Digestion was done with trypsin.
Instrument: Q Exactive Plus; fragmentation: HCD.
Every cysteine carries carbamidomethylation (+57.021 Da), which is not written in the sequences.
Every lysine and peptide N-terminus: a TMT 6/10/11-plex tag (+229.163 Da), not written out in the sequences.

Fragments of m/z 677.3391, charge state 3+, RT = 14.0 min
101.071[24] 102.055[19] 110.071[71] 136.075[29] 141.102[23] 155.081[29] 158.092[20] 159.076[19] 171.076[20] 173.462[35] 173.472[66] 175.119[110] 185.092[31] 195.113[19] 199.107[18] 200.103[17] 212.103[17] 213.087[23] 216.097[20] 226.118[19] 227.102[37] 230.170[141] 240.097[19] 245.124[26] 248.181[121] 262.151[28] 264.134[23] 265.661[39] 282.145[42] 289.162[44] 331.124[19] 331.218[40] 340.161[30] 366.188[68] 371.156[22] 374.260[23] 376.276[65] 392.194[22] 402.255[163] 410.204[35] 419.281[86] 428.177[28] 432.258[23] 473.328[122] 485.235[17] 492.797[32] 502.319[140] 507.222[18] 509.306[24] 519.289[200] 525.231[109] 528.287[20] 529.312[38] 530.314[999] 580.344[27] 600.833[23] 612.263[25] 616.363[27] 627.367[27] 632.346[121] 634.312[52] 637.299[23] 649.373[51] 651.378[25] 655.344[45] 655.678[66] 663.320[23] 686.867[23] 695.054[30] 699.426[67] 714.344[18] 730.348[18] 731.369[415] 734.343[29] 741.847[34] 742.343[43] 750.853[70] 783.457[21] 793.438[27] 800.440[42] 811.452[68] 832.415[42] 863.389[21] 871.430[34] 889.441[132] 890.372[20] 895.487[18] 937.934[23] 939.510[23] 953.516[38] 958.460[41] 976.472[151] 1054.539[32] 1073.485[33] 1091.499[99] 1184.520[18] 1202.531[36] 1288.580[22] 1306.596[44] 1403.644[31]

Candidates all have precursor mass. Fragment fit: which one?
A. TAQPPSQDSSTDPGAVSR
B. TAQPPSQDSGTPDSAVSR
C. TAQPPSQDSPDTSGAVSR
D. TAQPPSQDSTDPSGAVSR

Choose B, TAQPPSQDSGTPDSAVSR. The matched b and y ions number 16 for A, 21 for B, 16 for C and 16 for D.

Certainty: confident
Peak identities:
y1	175.119
y2	262.151
y4	432.258
y5	519.289
y6	634.312
y7	731.369
y7^2	366.188
y8	832.415
y9	889.441
y10	976.472
y11	1091.499
y13	1306.596
y14	1403.644
y15^2	750.853
b1	331.218
b2	402.255
b3	530.314
b4	627.367
b6	811.452
b7	939.510
b8	1054.539
y1-NH3	158.092
y2-NH3	245.124
y7-NH3	714.344
y9-H2O	871.430
y10-H2O	958.460
y11-H2O	1073.485
y12-NH3	1202.531
y13-H2O	1288.580
y15-H2O^2	741.847
y15-NH3^2	742.343
b6-H2O	793.438
a2	374.260
a3	502.319
a6	783.457
internal GT	159.076
internal PS	185.092
internal PP	195.113
internal TP	199.107
internal AQ	200.103
internal PD	213.087
internal SQ	216.097
internal QP	226.118
internal PPS-H2O	264.134
internal PPS	282.145
internal SQD	331.124
internal GTPD	371.156
internal QPPS	410.204
internal PSQD	428.177
internal PPSQD	525.231
internal PPSQDS	612.263
imm. Q	101.071
whole tag	230.170